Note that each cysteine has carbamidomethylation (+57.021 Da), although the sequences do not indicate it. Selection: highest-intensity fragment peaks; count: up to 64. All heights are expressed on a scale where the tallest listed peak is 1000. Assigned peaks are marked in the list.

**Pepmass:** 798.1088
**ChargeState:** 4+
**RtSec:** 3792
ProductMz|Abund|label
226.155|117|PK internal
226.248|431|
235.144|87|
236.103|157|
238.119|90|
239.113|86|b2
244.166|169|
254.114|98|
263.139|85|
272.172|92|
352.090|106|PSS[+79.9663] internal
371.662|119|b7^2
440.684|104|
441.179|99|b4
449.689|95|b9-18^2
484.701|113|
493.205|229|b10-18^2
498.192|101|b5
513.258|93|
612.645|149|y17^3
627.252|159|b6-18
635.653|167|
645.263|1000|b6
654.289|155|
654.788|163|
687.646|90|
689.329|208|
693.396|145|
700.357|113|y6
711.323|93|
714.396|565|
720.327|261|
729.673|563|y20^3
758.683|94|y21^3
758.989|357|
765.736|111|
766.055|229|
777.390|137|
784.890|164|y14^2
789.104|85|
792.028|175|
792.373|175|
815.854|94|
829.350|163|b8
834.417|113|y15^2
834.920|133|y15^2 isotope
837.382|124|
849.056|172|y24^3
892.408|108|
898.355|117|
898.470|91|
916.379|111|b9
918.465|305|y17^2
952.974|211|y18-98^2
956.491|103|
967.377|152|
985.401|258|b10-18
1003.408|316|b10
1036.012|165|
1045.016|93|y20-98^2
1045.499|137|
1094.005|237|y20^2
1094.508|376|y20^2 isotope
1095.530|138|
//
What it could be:
  HTSN[+0.9840]GFPSSSPSS[+79.9663]PAVMEGQPKPTPPEETK (speculative)

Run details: The sample material stems from Arabidopsis thaliana. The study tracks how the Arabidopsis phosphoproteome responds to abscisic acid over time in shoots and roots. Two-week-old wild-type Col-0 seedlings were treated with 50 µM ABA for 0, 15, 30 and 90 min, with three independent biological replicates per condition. Conditions of this sample: strain: Col-0; genotype: wild type; material: root; treatment: abscisic acid (ABA); dose: 50 µM; time: 0 min; extract: phosphopeptide enrichment (HAMMOC). Proteins were cut into peptides with trypsin. For these measurements the instrument was Q Exactive and fragmentation was done by HCD.